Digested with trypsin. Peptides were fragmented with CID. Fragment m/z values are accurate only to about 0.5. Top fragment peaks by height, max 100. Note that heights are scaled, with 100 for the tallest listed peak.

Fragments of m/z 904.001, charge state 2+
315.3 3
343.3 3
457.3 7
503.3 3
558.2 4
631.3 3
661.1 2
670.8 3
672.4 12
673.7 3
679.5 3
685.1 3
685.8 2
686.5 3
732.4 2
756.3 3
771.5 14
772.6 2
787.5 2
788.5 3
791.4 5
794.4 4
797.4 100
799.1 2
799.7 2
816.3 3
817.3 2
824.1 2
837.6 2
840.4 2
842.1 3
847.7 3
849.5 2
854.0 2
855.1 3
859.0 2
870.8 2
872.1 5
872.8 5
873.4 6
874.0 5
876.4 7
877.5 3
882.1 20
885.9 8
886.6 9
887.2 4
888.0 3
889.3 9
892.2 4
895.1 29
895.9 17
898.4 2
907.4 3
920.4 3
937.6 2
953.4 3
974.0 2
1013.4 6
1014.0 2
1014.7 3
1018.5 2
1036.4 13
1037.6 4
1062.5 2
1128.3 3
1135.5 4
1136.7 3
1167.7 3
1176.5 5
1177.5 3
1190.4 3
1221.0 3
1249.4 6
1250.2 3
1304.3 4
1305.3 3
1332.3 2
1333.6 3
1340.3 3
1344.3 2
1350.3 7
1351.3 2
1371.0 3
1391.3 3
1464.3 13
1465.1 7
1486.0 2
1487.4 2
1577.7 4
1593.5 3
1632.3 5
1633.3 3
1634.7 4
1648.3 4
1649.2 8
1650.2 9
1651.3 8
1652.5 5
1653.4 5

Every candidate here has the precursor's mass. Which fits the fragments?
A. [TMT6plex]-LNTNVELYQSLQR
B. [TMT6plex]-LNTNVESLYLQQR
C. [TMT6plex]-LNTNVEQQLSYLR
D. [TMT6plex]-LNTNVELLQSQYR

A
Per candidate, the matched b and y ions number 20 for A, 13 for B, 13 for C and 15 for D.

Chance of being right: 99%
Interpreted peaks:
- a1, 315.3
- b1, 343.3
- b2, 457.3
- y4, 503.3
- b3, 558.2
- y5, 631.3
- b4, 672.4
- b5, 771.5
- b5 M+1, 772.6
- y6, 794.4
- b6-H2O, 882.1
- y7-H2O, 889.3
- parent-H2O^2+, 895.1
- parent-NH3^2+, 895.9
- y7, 907.4
- b7, 1013.4
- y8, 1036.4
- y8 M+1, 1037.6
- y9, 1135.5
- b8, 1176.5
- b8 M+1, 1177.5
- y11-NH3, 1333.6
- y12, 1464.3
- y12 M+1, 1465.1